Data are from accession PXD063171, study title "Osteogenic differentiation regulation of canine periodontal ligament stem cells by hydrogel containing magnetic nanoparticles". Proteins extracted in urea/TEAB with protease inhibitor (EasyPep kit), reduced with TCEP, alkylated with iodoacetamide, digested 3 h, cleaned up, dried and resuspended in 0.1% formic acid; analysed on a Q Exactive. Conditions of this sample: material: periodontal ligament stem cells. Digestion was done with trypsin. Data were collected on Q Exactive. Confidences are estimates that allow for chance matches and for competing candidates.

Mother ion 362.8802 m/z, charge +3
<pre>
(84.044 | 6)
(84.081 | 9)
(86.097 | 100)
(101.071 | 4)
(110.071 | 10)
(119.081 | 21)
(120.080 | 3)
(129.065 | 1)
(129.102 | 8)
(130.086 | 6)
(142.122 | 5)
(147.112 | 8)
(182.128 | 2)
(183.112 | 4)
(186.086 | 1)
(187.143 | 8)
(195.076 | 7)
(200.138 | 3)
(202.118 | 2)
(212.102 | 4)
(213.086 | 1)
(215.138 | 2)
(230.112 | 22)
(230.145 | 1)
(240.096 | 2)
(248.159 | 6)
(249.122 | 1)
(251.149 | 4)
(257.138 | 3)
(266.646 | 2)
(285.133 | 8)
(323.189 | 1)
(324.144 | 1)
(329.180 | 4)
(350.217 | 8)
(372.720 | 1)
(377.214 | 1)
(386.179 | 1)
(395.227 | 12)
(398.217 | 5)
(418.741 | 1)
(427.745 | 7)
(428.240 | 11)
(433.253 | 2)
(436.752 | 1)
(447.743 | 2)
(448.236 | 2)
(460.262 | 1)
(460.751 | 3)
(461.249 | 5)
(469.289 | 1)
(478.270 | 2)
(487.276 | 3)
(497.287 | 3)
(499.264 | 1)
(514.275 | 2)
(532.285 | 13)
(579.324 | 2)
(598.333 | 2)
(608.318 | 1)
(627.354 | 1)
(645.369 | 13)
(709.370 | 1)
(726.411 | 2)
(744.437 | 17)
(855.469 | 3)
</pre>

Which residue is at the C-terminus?
K, that is, lysine.

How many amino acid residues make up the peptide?
9 residues in total.

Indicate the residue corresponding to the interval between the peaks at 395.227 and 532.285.
Gap of 137.058 observed, consistent with residue mass 137.059 for histidine (H).

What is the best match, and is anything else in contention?
ITQVIHFTK
ID confidence: 99%

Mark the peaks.
immonium Q-NH3: 84.04
immonium K-NH3: 84.08
immonium L/I: 86.10
immonium Q: 101.07
immonium H: 110.07
immonium F: 120.08
y1-H2O: 129.10
y1-NH3: 130.09
y1: 147.11
a2: 187.14
int(TQ-CO): 202.12
int(TQ-H2O): 212.10
b2: 215.14
int(TQ): 230.11
y2: 248.16
int(FT): 249.12
int(IH): 251.15
int(HF-CO): 257.14
y4++: 266.65
int(HF): 285.13
y5++: 323.19
int(TQV): 329.18
int(VIH): 350.22
y6++: 372.72
y3-H2O: 377.21
int(HFT): 386.18
y3: 395.23
int(IHF): 398.22
y7-H2O++: 427.75
y7-NH3++: 428.24
y7++: 436.75
y8-H2O++: 478.27
y8++: 487.28
int(VIHF): 497.29
int(IHFT): 499.26
y4-H2O: 514.28
y4: 532.29
y5-H2O: 627.35
y5: 645.37
y6: 744.44
y7-NH3: 855.47